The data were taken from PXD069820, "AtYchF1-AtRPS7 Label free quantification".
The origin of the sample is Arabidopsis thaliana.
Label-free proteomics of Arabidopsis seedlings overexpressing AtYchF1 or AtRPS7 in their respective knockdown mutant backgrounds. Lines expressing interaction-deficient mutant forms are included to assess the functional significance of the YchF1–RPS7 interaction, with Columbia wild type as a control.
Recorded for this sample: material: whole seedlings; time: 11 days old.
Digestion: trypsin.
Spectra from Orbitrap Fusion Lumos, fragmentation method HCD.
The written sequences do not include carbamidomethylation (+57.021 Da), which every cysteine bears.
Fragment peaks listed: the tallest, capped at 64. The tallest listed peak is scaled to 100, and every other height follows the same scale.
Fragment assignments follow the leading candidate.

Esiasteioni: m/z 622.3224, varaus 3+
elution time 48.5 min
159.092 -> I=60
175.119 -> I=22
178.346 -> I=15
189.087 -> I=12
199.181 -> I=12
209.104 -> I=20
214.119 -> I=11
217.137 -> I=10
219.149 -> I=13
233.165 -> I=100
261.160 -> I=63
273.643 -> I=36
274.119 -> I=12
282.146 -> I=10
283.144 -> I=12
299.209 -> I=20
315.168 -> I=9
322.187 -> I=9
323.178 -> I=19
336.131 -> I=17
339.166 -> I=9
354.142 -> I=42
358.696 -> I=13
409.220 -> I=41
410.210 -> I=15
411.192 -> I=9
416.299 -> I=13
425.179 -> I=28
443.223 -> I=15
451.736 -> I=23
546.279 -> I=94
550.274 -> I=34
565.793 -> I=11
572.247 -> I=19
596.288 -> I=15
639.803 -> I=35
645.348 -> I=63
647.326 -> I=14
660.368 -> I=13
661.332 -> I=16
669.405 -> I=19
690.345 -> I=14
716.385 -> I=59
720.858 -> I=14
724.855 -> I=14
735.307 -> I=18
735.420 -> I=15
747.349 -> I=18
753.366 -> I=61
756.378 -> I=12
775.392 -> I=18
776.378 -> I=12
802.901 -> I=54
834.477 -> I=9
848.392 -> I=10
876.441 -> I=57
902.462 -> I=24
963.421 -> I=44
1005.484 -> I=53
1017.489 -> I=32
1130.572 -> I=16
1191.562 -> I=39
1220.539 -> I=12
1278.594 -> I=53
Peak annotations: y1 +R at 175.119; y3 +KL at 416.299; y5 +ED at 660.368; y6 +D at 775.392; y7 +T at 876.441; y8 +E at 1005.484; y9 +W at 1191.562; y9 2+ at 596.288; y10 +S at 1278.594; y10 2+ at 639.803; y12 2+ +GI at 724.855; y13 2+ +G at 753.366; y14 2+ +V at 802.901; b2 +LF at 261.160; a2 at 233.165; internal VGG at 214.119; internal GGIS at 315.168; immonium W at 159.092
Top candidate: LFVGGISWETDEDKLR
Match confidence: 0.99
Elemental formula: C84H129N21O27 | Mass error: +4.7 ppm | Share of listed intensity explained: 41% | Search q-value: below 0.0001 | Stretches of unproven order: L1-F2, G5-I6, E12-D13, K14-L15
Likely also present: SEHAFYLDWAVHSFR/3 at m/z 622.30, with y2 at 322.187; b3 at 354.142; y3 at 409.220; b4 at 425.179; y4 at 546.279; b5 at 572.247; y5 at 645.348; y6 at 716.385; b6 at 735.307; b7 at 848.392; y7 at 902.462; b8 at 963.421; y8 at 1017.489; y9 at 1130.572; b10 at 1220.539